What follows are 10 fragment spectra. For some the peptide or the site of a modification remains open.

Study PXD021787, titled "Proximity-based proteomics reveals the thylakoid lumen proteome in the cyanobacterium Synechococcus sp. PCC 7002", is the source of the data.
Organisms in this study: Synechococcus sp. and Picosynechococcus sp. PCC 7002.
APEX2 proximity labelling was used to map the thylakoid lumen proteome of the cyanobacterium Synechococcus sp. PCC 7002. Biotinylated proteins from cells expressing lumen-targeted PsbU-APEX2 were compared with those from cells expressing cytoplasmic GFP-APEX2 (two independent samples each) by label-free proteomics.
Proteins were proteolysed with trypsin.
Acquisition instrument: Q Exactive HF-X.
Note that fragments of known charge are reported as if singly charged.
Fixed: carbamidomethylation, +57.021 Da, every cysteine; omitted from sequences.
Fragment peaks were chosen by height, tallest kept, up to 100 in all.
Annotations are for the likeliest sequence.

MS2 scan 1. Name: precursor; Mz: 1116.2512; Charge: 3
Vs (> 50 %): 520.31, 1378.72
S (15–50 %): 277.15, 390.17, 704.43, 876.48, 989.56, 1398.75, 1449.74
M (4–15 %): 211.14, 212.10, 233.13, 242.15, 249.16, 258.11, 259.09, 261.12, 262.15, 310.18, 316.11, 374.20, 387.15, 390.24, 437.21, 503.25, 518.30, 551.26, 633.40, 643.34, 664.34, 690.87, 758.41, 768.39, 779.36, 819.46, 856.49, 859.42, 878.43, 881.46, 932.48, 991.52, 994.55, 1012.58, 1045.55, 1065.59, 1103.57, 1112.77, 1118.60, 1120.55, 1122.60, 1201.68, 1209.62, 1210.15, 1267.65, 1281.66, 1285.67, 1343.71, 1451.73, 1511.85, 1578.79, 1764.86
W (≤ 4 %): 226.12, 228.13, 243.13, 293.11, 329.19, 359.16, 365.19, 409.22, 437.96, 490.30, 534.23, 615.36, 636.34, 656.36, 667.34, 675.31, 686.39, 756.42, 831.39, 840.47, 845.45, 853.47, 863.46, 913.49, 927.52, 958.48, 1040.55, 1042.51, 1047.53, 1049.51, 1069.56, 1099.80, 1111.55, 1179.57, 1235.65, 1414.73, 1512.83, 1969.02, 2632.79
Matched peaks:
310.18  y2 +YK
520.31  y4 +PL
633.40  y5 +L
704.43  y6 +A
819.46  y7 +N[Deamidated]
876.48  y8 +G
989.56  y9 +I
1118.60  y10 +E
1281.66  y11 +Y
1378.72  y12 +P
1449.74  y13 +A
1578.79  y14 +E
1764.86  y16 +GE
277.15  b2 +YI
390.24  b3 +L
518.30  b4 +Q
686.39  b6 +PA
856.49  b8 +GL
1012.58  b10 +GV
1285.67  b13 +GDT
1398.75  b14 +I
1511.85  b15 +I
1969.02  b20
1267.65  b13-H2O
249.16  a2
490.30  a4
211.14  int(LP)
228.13  int(GLG)
233.13  int(PY-CO)
242.15  int(LQ)
243.13  int(EI)
258.11  int(AGE)
259.09  int(EE)
261.12  int(PY)
293.11  int(YE)
316.11  int(GEE)
374.20  int(PLY)
387.15  int(AGEE)
390.17  int(PYE)
503.25  int(PYEI)
Peptide candidates:
1) YILQPAGLGVGDTIIAGEEAPYEIGN[Deamidated]ALPLYK [99%]

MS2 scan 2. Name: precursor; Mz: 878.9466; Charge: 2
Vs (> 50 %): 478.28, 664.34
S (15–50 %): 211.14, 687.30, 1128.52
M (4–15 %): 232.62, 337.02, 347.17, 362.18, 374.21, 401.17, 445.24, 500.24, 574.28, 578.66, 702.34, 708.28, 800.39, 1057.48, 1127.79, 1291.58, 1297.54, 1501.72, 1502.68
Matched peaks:
347.17  y3 +GDR
687.30  y6 +PQN[Deamidated]
800.39  y7 +L
1057.48  y9 +EQ
1128.52  y10 +A
1291.58  y11 +Y
1501.72  y13 +PL
374.21  int(PLY)
574.28  int(PLYAE)
702.34  int(PLYAEQ)
Peptide candidates:
1) AALPLYAEQLPQN[Deamidated]GDR [90%]

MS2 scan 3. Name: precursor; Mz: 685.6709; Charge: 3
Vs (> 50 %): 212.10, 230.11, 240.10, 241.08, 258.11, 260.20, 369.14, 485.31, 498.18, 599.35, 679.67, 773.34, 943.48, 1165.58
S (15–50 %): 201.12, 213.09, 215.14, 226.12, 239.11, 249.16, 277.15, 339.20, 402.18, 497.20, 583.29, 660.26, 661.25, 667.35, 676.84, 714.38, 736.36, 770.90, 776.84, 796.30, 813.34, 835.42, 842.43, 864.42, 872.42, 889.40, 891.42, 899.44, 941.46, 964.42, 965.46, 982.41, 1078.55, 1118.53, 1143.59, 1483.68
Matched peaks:
260.20  y2 +IK
485.31  y4 +PQ
599.35  y5 +N
736.36  y6 +D[Cation:Na]
864.42  y7 +Q
965.46  y8 +T
1078.55  y9 +L
1165.58  y10 +S
583.29  y10++
770.90  y13++ +YLV
835.42  y14++ +E
899.44  y15++ +Q
258.11  b2 +QE
240.10  b2-H2O
241.08  b2-NH3
369.14  b3-NH3
497.20  b4-H2O
498.18  b4-NH3
660.26  b5-H2O
661.25  b5-NH3
773.34  b6-H2O
872.42  b7-H2O
230.11  a2
679.67  precursor-H2O+++
201.12  int(SL)
212.10  int(NP)
215.14  int(LT)
226.12  int(PQ)
249.16  int(YL-CO)
277.15  int(YL)
339.20  int(PQI)
Peptide candidates:
1) QEQEYLVSLTQDNPQIK plus a sodium ion in place of a proton (+21.982 Da), site not determined [90%]

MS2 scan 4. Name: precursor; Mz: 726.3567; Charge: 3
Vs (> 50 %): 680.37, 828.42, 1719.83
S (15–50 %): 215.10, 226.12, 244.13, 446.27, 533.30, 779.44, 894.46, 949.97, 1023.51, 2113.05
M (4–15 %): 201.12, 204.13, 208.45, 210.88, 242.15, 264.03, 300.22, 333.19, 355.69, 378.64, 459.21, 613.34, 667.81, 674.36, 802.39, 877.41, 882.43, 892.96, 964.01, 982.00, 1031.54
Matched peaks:
333.19  y3 +TGR
446.27  y4 +I
533.30  y5 +S
680.37  y6 +F
779.44  y7 +V
894.46  y8 +D
1719.83  y15
215.10  b2 +DV
201.12  int(SI)
244.13  int(DK)
Peptide candidates:
1) DVDKPFLM[Oxidation]AVEDVFSITGR and a sodium ion in place of a proton (+21.982 Da), position not fixed by the fragments [85%]
2) another sequence or form [15%]

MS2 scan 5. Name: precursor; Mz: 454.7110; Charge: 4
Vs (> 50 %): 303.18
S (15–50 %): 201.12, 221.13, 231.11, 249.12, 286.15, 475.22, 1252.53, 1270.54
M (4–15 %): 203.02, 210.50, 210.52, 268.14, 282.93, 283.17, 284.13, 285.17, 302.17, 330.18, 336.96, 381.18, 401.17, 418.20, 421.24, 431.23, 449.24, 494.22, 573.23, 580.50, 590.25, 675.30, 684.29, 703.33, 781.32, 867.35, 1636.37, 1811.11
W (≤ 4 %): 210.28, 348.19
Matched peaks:
303.18  y2 +QR
418.20  y3 +D
475.22  y4 +G
590.25  y5 +D
703.33  y6 +I
1270.54  y11
684.29  y12++ +P
249.12  b2 +FT
348.19  b3 +V
449.24  b4 +T
867.35  b8
285.17  y2-H2O
286.15  y2-NH3
401.17  y3-NH3
573.23  y5-NH3
1252.53  y11-H2O
675.30  y12-H2O++
231.11  b2-H2O
330.18  b3-H2O
431.23  b4-H2O
221.13  a2
421.24  a4
201.12  int(TV)
302.17  int(TVT)
Peptide candidates:
1) FTVTPPADVFIDGDQR, carrying a calcium ion in place of two protons (+37.947 Da) at an undetermined site [90%]

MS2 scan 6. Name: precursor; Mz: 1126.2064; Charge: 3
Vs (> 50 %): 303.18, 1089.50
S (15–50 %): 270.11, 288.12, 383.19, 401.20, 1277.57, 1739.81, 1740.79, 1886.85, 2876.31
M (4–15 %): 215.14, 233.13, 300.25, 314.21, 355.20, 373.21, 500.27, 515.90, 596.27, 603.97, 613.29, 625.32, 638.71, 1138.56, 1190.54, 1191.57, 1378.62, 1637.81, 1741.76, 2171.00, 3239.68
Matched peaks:
303.18  y2 +QR
1089.50  y10
1190.54  y11 +T
1277.57  y12 +S
1378.62  y13 +T
1739.81  y16 +PYT
1886.85  y17 +F
288.12  b3 +ADT
401.20  b4 +L
500.27  b5 +V
1637.81  b16
270.11  b3-H2O
383.19  b4-H2O
373.21  a4
215.14  int(TL)
314.21  int(TLV)
Peptide candidates:
1) ADTLVN[Deamidated]GAAQAVYSKFPYTTSTPGNNFAADQR [85%]
2) another sequence or form [15%]

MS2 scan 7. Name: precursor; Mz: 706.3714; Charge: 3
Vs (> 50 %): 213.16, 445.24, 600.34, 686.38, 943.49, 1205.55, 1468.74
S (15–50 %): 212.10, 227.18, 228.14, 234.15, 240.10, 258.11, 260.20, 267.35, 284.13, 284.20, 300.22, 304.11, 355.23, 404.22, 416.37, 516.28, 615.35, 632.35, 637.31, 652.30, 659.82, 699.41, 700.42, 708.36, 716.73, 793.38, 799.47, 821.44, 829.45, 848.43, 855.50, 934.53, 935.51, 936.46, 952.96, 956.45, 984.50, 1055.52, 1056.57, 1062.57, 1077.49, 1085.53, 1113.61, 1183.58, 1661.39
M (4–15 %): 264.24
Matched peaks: no assignments
Peptide candidates: unassigned

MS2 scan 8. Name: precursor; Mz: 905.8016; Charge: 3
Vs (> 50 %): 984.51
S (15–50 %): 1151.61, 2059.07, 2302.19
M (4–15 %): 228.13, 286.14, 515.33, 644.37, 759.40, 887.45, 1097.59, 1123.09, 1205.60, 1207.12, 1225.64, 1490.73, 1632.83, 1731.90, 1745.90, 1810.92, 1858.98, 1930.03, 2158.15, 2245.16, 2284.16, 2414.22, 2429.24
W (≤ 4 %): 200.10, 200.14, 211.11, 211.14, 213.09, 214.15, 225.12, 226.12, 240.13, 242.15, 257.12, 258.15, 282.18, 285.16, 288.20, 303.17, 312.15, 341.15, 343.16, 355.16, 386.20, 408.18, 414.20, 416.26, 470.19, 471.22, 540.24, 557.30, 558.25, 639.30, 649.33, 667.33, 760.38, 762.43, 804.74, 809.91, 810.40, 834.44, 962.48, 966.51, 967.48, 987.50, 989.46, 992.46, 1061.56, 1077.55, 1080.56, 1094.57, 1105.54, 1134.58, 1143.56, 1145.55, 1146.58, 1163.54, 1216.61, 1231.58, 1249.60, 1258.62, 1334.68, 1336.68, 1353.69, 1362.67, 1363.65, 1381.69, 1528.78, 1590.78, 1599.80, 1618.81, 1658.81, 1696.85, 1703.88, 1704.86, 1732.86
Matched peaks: no assignments
Peptide candidates: unknown

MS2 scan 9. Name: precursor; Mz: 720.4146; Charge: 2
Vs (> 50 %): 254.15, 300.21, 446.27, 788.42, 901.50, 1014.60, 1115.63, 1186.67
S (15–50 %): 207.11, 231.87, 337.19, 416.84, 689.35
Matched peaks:
446.27  y4
689.35  y6 +QN[Deamidated]
788.42  y7 +V
901.50  y8 +L
1014.60  y9 +L
1115.63  y10 +T
1186.67  y11 +A
254.15  b3 +GPV
Peptide candidates:
1) GPVATLLVQN[Deamidated]GTLR [98%]

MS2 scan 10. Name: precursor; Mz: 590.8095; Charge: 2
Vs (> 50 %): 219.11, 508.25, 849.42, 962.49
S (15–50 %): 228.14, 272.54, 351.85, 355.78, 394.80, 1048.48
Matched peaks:
508.25  y4
849.42  y7 +NNL
962.49  y8 +I
219.11  b2 +AF
228.14  int(IN)
Peptide candidates:
1) AFINNLP[Oxidation]GYR [35%]
2) another sequence or form [65%]